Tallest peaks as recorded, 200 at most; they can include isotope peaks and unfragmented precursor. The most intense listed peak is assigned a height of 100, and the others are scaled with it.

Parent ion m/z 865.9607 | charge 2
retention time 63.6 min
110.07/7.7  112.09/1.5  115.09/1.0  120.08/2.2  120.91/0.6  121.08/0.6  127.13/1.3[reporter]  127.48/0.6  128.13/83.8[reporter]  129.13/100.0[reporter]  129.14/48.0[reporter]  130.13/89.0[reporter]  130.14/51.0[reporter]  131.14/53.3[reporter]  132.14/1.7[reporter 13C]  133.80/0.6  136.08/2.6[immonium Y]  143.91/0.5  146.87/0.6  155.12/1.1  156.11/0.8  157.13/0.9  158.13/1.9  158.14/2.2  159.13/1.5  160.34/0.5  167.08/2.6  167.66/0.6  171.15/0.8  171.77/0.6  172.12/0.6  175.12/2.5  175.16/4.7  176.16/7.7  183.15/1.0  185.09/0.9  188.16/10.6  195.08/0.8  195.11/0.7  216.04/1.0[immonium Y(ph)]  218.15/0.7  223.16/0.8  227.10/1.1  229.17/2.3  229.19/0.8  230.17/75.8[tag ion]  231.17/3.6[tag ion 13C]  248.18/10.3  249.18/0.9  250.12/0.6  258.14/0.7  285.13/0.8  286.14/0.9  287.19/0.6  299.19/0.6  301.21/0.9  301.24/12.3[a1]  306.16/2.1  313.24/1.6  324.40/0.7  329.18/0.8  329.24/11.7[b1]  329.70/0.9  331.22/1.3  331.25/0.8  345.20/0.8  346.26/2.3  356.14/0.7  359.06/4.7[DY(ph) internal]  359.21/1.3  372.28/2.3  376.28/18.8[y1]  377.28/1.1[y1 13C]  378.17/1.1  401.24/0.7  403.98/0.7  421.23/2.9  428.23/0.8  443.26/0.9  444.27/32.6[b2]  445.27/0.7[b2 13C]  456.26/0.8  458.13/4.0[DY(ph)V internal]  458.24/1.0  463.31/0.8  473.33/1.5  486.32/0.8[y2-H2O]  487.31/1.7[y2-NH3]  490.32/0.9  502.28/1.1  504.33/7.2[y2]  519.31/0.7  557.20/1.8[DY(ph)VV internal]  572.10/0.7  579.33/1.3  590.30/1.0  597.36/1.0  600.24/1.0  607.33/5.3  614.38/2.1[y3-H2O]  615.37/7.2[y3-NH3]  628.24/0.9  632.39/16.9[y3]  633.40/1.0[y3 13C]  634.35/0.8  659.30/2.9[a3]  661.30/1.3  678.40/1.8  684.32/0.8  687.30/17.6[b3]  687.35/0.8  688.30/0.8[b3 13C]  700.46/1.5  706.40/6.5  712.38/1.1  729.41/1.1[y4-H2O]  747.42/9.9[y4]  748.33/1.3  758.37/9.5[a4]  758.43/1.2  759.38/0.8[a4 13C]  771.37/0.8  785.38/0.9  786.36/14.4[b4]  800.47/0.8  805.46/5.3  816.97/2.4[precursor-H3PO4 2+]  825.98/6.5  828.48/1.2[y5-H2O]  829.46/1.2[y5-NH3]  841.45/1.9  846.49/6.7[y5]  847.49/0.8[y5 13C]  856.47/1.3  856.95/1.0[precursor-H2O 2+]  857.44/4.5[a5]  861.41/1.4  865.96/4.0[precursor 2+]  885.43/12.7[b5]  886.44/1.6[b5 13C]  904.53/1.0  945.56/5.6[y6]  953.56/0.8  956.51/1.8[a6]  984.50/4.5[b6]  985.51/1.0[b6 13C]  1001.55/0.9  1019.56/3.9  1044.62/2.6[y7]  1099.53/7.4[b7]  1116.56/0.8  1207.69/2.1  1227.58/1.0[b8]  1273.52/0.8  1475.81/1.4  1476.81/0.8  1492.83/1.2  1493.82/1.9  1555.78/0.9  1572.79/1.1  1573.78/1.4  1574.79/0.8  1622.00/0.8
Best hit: (tmt)-VDY(ph)VVVDQQK(tmt)
How sure: 99%
Alternative assignments: none found
Elemental formula: C69[13C]8H126N15[15N]2O25P | Theoretical neutral mass: 1729.9057 Da | Precursor mass error: +0.6 ppm | Cleavages seen: 9 of 9 | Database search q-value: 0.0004 | Species: Homo sapiens | Precursor neutral mass: 1729.907 Da | Residues whose order the peaks leave open: none

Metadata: The sample was obtained from Homo sapiens. Recorded for this sample: strain: KKU-213; material: biliary tract cancer cells; extract: IMAC phosphopeptide enrichment. The peptides result from digestion with trypsin. Tandem mass spectra were obtained on Q Exactive.